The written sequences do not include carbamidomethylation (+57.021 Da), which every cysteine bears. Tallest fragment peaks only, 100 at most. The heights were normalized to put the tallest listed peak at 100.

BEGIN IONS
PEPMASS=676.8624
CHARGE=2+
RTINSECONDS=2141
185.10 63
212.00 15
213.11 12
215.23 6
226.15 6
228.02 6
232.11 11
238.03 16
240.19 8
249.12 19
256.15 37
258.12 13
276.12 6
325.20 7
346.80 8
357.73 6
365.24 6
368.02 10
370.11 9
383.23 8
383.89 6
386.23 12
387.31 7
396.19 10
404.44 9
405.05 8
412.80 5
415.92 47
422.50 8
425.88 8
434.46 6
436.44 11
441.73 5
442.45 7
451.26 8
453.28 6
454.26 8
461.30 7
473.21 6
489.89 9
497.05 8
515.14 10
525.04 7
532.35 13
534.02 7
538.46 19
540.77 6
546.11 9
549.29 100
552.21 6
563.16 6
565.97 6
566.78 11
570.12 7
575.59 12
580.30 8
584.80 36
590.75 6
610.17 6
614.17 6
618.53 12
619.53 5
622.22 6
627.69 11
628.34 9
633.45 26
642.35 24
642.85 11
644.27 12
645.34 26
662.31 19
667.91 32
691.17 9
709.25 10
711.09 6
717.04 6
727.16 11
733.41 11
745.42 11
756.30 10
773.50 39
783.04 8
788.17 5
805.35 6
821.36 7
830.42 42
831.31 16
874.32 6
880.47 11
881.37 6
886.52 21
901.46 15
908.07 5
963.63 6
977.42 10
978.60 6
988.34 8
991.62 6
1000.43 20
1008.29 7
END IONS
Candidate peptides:
- SPAPNIQLQQEK (confident, 99%)
Calculated mass: 1351.7096 Da; Intensity explained: 38%; Cleavages seen: 9 of 11; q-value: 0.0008; Protein: Serine/threonine-protein kinase MRCK gamma (Cdc42bpg, Q80UW5); Taxon: Mus musculus; Observed mass: 1351.710 Da; Order not fixed by the main ion series: E11-K12
Annotation: 276.12 -> y2, 532.35 -> y4, 645.34 -> y5, 773.50 -> y6, 886.52 -> y7, 1000.43 -> y8, 549.29 -> y9++, 584.80 -> y10++, 633.45 -> y11++, 185.10 -> b2, 256.15 -> b3, 580.30 -> b6, 258.12 -> y2-H2O, 386.23 -> y3-H2O, 628.34 -> y5-NH3, 238.03 -> b3-H2O, 325.20 -> a4, 667.91 -> parent-H2O++

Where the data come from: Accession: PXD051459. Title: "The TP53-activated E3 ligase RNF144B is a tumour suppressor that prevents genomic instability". The biological material was derived from Mus musculus. Conditions of this sample: material: oncogene-expressing (E1A, HRas G12V) mouse embryonic fibroblasts; genotype: Rnf144b knockdown (shRNA); medium: DMEM with 10% FBS. Digestion was done with trypsin. The measurements used Orbitrap Eclipse as the mass spectrometer and HCD for fragmentation. Low-resolution MS/MS; allow 0.5 m/z on fragment masses.